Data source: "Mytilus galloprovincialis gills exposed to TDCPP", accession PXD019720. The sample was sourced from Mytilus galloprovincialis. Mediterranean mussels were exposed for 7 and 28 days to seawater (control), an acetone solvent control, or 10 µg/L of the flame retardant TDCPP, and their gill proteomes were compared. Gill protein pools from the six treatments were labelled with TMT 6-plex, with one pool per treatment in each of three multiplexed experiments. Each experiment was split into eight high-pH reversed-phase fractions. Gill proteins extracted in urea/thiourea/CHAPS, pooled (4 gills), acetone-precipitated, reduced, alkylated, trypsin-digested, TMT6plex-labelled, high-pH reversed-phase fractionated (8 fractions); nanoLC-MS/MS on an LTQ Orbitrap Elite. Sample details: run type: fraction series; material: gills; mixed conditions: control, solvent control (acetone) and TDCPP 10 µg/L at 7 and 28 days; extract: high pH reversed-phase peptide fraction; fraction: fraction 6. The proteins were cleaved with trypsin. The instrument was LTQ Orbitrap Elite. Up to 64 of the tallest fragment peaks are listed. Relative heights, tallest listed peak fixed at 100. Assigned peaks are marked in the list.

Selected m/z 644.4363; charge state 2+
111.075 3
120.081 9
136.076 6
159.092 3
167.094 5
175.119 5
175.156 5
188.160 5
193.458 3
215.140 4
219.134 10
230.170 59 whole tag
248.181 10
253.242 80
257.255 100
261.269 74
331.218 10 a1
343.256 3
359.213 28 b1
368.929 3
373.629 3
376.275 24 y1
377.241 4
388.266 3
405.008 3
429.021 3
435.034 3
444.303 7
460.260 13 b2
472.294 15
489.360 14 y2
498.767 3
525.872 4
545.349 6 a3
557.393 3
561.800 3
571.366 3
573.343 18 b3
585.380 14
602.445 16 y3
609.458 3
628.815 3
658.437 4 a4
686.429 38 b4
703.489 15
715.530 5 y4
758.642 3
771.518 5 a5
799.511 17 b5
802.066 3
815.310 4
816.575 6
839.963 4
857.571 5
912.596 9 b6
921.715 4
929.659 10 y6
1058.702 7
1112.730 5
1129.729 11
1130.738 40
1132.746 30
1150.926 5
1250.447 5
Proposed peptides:
#1 (tmt)-ETLILLK(tmt): uncertain, 45%
#2 (tmt)-ETLLILK(tmt): uncertain, 45%